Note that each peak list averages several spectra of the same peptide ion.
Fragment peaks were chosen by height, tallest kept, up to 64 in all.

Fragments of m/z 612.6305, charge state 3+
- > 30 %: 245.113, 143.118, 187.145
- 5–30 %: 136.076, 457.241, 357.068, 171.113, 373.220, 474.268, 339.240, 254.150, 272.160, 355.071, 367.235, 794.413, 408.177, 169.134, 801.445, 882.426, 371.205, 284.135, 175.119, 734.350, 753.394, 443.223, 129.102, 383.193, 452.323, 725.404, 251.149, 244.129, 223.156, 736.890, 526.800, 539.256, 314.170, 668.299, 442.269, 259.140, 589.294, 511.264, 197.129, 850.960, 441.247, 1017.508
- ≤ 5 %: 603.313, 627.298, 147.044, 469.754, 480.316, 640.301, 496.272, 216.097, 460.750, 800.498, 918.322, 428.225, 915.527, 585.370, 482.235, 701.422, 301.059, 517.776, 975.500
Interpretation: GITINTSHVEY(diox)DTPTR
Reliability: probable
Next best: none in contention
Modified residues: dioxidation on Y11
Calculated mass: 1834.8697 Da
Bonds covered: 6 of 15
Residues whose order the peaks leave open: G1-I2, I4-Y11, P14-T15
Matched peaks: 175.12 -> y1, 373.22 -> y3, 474.27 -> y4, 589.29 -> y5, 171.11 -> b2, 272.16 -> b3, 259.14 -> y2-NH3, 457.24 -> y4-NH3, 254.15 -> b3-H2O, 367.24 -> b4-H2O, 143.12 -> a2, 442.27 -> int ITIN, 136.08 -> immonium Y

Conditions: Organism(s): Escherichia coli. MS/MS fragmentation: HCD.